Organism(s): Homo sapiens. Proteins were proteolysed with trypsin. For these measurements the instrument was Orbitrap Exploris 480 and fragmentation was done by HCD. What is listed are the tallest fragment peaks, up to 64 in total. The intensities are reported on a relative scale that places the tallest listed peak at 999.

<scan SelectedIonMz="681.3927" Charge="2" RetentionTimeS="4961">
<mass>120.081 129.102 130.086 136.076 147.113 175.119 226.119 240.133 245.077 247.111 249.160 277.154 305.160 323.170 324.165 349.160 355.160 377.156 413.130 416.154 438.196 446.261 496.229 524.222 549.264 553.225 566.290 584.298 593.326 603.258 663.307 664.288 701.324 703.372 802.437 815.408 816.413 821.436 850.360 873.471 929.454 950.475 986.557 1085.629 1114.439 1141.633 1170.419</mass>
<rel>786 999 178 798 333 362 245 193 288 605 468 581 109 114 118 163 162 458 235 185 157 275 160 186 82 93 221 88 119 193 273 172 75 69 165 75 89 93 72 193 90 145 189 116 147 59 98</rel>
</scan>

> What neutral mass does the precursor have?
Using (m/z − 1.00728) × 2, the mass is 1360.771 Da.

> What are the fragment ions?
129.102  y1-H2O+
136.076  imm(Y)
277.154  b2+
249.160  a2+
147.113  y1+
873.471  y8+
986.557  y9+
130.086  y1-NH3+
802.437  y7+
1085.629  y10+
703.372  y6+

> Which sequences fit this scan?
YLVLAVNTVQNK (confident)